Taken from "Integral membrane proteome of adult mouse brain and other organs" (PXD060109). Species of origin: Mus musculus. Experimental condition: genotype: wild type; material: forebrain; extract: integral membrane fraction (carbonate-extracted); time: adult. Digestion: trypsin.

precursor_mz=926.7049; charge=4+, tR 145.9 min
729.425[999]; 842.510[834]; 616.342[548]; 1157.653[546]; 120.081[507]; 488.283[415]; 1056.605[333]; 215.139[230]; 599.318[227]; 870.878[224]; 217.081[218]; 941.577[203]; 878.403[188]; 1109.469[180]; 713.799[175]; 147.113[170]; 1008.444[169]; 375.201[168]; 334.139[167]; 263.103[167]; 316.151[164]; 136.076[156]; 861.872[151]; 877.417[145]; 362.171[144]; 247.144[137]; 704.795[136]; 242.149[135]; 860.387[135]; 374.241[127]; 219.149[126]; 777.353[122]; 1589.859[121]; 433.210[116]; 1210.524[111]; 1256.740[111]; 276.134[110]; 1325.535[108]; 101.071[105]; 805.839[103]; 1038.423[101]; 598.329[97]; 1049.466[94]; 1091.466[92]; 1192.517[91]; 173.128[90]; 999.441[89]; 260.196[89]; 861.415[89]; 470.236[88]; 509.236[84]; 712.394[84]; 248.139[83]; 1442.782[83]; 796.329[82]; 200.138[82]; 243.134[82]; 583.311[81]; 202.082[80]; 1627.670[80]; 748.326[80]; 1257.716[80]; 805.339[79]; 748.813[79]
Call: EIYSHFTC(+57.02)ATDTSNIQFVFDAVTDVIIQNNLK
Est. probability: 99%
Chemical formula: C165H251N41O54S
Calculated mass: 3702.7876 Da
Precursor error: +0.8 ppm
Bond coverage: 23 of 31
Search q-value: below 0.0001
Measured neutral mass: 3702.790 Da
Residues whose order the peaks leave open: E1-I2, Y3-F6, S13-N14, Q16-F17, D20-V22
Peak labels: 729.425 (y(6)), 842.510 (y(7)), 616.342 (y(5)), 1157.653 (y(10)), 120.081 (imm F), 488.283 (y(4)), 1056.605 (y(9)), 215.139 (a(2)), 599.318 (y(5)-NH3), 870.878 (b(15)++), 217.081 (TD internal), 941.577 (y(8)), 878.403 (b(7)), 1109.469 (b(9)), 713.799 (b(12)++), 147.113 (y(1)), 1008.444 (b(17)++), 375.201 (QFV internal), 334.139 (FDA internal), 263.103 (FD internal), 316.151 (VTD internal), 136.076 (imm Y), 861.872 (b(15)-H2O++), 362.171 (VFD internal), 247.144 (FV internal), 704.795 (b(12)-H2O++), 242.149 (IQ internal), 860.387 (b(7)-H2O), 374.241 (y(3)), 219.149 (FV-CO internal), 777.353 (b(6)), 1589.859 (y(14)), 433.210 (VFDA internal), 1210.524 (b(10)), 276.134 (QF internal), 1325.535 (b(11)), 101.071 (imm Q), 805.839 (b(14)-H2O++ iso1), 1038.423 (b(8)), 1049.466 (b(18)-NH3++), 1091.466 (b(9)-H2O), 1192.517 (b(10)-H2O), 999.441 (b(17)-H2O++), 260.196 (y(2)), 470.236 (IQNN internal), 509.236 (FVFD internal), 712.394 (y(6)-NH3), 248.139 (QF-CO internal), 1442.782 (y(13)), 243.134 (b(2)), 202.082 (SN internal), 1627.670 (b(14)), 805.339 (b(14)-H2O++)